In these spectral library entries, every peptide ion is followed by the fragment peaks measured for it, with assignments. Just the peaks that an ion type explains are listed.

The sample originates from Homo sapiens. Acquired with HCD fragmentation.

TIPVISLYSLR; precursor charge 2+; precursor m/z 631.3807
136.076 6 Y immonium
175.120 5 y1
187.144 51 a2
197.128 39 b2-H2O
524.311 23 y9^2+
538.301 12 y4
651.378 9 y5
738.409 62 y6
851.497 100 y7
950.562 23 y8
1047.613 58 y9
Probability correct: 99%

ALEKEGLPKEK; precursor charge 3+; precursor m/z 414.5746
102.054 5 E immonium
129.102 60 y1-H2O
147.112 13 y1
157.133 100 a2
185.128 30 b2
215.139 7 internal-LE-CO
226.154 21 internal-PK
242.148 5 y4-H2O^2+
243.133 6 internal-LE
251.154 48 y4^2+
258.144 21 y2-H2O
276.155 18 y2
355.196 14 internal-PKE
369.173 6 internal-EKE-H2O
387.189 7 internal-EKE
390.895 20 y10^3+
404.248 15 y3
428.247 7 internal-KEGL
444.207 5 internal-EKEG
464.775 32 y8^2+
483.291 7 y4-H2O
501.301 99 y4
520.291 46 y9-H2O^2+
529.296 71 y9^2+
553.297 4 b5-H2O
585.838 31 y10^2+
600.328 5 a6
628.328 35 b6
671.406 19 y6
713.417 4 a7
741.410 8 b7
782.440 9 y7-H2O
800.448 36 y7
928.540 6 y8
Probability correct: 99%

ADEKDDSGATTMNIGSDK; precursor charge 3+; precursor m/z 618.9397
129.102 20 y1-H2O
130.086 8 y1-NH3
147.113 11 y1
159.077 7 a2
175.108 7 internal-TT-CO
185.092 10 internal-TT-H2O
187.072 18 b2
203.102 8 internal-TT
205.100 8 internal-TM-CO
233.095 6 internal-TM
246.091 7 internal-MN
262.140 10 y2
349.172 13 y3
373.171 5 internal-DEK
388.182 9 y4-H2O
400.656 5 b8-H2O^2+
406.193 67 y4
433.209 6 y8^2+
486.699 12 b10-H2O^2+
495.703 9 b10^2+
519.278 37 y5
537.223 32 b11-H2O^2+
559.236 7 b5
612.936 30 p-H2O^3+
616.296 11 y6-NH3
633.321 91 y6
659.764 6 b13-H2O^2+
674.260 10 b6
761.291 7 b7
764.360 100 y7
800.305 14 b8-H2O
818.316 45 b8
865.408 69 y8
871.342 11 b9-H2O
889.353 48 b9
966.456 33 y9
972.392 17 b10-H2O
990.402 9 b10
1073.437 9 b11-H2O
1091.452 6 b11
Probability correct: 99%

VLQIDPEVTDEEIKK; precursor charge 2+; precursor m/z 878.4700
129.103 3 y1-H2O
130.086 1 y1-NH3
147.113 2 y1
185.164 18 a2
201.123 2 internal-VT
213.159 17 b2
214.156 6 internal-LQ-CO
227.102 3 internal-PE
242.149 15 internal-LQ
275.208 5 y2
313.223 2 a3
341.217 54 b3
357.176 22 internal-QID
454.301 3 b4
470.260 7 internal-LQID
517.337 2 y4
542.244 3 internal-PEVTD
569.328 16 b5
594.311 15 y10^2+
646.374 7 y5
651.826 2 y11^2+
671.284 2 internal-PEVTDE
763.389 10 y13-H2O^2+
763.888 19 y13-NH3^2+
772.391 12 y13^2+
828.936 3 y14^2+
862.453 13 y7
961.515 8 y8
1169.592 5 y10-H2O
1187.613 100 y10
1302.640 54 y11
1415.723 27 y12
1526.746 6 y13-NH3
1543.784 5 y13
Probability correct: 99%